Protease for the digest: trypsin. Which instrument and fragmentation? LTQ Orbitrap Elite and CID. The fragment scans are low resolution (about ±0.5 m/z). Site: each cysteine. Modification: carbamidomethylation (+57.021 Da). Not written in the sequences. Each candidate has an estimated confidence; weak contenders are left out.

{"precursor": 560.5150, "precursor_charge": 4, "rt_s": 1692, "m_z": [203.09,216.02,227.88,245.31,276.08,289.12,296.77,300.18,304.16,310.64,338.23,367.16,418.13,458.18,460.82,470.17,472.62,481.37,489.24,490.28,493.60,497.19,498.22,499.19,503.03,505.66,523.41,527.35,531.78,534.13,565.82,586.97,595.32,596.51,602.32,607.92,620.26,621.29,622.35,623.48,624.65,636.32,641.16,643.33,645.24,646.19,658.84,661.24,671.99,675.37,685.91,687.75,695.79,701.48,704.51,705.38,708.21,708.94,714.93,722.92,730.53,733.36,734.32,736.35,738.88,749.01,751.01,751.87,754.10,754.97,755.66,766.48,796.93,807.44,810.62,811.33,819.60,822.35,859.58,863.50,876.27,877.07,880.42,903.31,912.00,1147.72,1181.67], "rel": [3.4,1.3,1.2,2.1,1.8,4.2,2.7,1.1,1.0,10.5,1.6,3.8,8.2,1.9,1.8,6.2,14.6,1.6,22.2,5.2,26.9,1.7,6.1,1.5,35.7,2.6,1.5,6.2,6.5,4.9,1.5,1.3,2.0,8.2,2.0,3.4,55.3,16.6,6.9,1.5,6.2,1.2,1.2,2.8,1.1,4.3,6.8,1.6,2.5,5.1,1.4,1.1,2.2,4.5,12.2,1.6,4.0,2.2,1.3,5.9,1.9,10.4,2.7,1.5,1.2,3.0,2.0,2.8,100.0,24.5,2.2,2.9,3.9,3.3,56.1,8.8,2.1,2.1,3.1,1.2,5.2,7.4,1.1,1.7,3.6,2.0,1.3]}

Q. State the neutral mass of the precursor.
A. M = (m/z − 1.00728) × 4 = 2238.031 Da.

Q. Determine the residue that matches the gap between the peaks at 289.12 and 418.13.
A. Spacing 129.01 -> glutamate (E), residue mass 129.04.

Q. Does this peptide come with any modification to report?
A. No.

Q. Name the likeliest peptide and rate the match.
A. {"AFQYHSKEQQCVIMAENR": "confident"}

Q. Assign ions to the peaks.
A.
289.12: y2
418.13: y3
489.24: y4
245.31: y4++
620.26: y5
310.64: y5++
733.36: y6
796.93: y13++
704.51: b11++
754.10: b12++
810.62: b13++
503.03: b12+++ or y12+++
490.28: y4 isotope
621.29: y5 isotope

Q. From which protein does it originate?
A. Plasminogen (PLG, P00747), residues 63 to 80 (shared; other genes: 1).

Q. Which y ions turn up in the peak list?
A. y2, y3, y4, y5, y6 and y13.

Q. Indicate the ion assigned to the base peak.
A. m/z 754.10: b12++, the first 12 residues (AFQYHSKEQQCV), charge 2+.

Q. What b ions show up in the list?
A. b11, b12 and b13.